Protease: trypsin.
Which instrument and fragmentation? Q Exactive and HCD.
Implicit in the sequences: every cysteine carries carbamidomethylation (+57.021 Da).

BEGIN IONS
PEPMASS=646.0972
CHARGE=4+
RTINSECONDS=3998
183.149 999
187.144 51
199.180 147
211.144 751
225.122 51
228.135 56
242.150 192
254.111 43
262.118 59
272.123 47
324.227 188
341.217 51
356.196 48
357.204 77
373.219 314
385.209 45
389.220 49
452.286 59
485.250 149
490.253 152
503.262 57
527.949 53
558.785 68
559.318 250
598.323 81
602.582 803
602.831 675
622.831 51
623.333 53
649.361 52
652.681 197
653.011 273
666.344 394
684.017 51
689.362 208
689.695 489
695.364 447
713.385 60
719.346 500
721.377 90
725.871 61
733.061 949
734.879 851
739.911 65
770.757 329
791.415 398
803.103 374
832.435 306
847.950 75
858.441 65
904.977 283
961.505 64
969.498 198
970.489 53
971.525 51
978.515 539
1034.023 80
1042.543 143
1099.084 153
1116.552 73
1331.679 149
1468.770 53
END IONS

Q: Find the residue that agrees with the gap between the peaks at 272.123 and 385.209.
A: The distance between the peaks is 113.086, which fits the residue mass of leucine or isoleucine (L/I), 113.084.

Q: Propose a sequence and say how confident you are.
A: SSPLIQFNLLHSKFHLCSVPTR
Estimated probability: 0.99
Next best: none

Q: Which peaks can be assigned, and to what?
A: {"int PL-CO": 183.149, "y18+++": 733.061, "y12++": 734.879, "y20++++": 602.582, "int PL": 211.144, "y20++++ isotope": 602.831, "y16++": 978.515, "y6": 719.346, "y17+++": 695.364, "y13++": 791.415, "y11++": 666.344, "b21+++": 803.103, "y19+++": 770.757, "y3": 373.219, "y7": 832.435, "y15++": 904.977, "y16+++ isotope": 653.011, "y5": 559.318, "y8": 969.498, "y16+++": 652.681, "int IQ": 242.150, "int PLI": 324.227, "y18++": 1099.084, "y12+++": 490.253, "y8++": 485.250, "y11": 1331.679, "y17++": 1042.543, "y17-NH3++": 1034.023, "y14++": 847.950, "y9": 1116.552, "y9++": 558.785, "y12-H2O++": 725.871, "int PLIQ": 452.286, "int FN": 262.118, "int IQFN": 503.262, "y4-NH3++": 228.135, "y13+++": 527.949, "y10++ isotope": 623.333, "int NLL": 341.217, "y10++": 622.831, "int IQF": 389.220, "y3-NH3": 356.196, "b3": 272.123, "b4": 385.209, "b3-H2O": 254.111}